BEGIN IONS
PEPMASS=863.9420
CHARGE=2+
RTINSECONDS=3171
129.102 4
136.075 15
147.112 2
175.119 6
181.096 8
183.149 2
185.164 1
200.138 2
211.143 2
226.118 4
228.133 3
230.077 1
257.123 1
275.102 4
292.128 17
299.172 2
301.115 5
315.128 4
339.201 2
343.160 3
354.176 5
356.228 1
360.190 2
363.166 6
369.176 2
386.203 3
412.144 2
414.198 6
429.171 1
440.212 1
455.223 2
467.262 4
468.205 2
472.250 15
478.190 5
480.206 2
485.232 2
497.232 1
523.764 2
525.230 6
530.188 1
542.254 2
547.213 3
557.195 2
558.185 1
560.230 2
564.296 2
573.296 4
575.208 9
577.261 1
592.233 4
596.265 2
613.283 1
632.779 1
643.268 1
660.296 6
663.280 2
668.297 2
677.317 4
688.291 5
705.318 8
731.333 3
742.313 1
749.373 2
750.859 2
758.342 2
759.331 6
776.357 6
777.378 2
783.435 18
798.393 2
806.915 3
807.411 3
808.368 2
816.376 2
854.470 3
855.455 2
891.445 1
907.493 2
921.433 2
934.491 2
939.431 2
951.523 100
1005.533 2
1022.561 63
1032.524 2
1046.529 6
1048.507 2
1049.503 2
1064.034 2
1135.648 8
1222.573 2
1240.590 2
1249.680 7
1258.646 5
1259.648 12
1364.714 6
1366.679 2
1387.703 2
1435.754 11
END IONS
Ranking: {"YQADNIAPAPLTPAER": "near certain"}
Elemental formula: C76H119N21O25
Calculated monoisotopic mass: 1725.8686 Da
Error: +0.5 ppm
Matched intensity: 70%
Bond coverage: 11 of 15
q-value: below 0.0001
Precursor neutral mass: 1725.869 Da
Stretches of unproven order: Y1-Q2, P10-L11, P13-E15
Ions assigned:
Y immonium 136.08
y_1 175.12
int PL-CO 183.15
int NI-CO 200.14
int PL 211.14
int NI 228.13
int DN 230.08
b_2-NH3 275.10
b_2 292.13
int NIA 299.17
int ADN 301.12
int QAD 315.13
int DNI 343.16
b_3 363.17
int ADNI 414.20
int QADN 429.17
y_4-NH3 455.22
y_9-H2O^2+ 467.26
y_4 472.25
b_4 478.19
y_5 573.30
b_5-NH3 575.21
b_5 592.23
b_6-NH3 688.29
b_6 705.32
b_7-H2O 758.34
b_7-NH3 759.33
b_7 776.36
y_7 783.44
y_8 854.47
y_9-NH3 934.49
y_9 951.52
y_10-NH3 1005.53
y_10 1022.56
y_11 1135.65
y_12 1249.68
y_13 1364.71
y_14 1435.75

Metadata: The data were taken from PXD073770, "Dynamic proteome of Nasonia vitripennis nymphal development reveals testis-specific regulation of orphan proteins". Sample species: Nasonia vitripennis. Digestion was done with trypsin. The spectra were recorded on Q Exactive HF.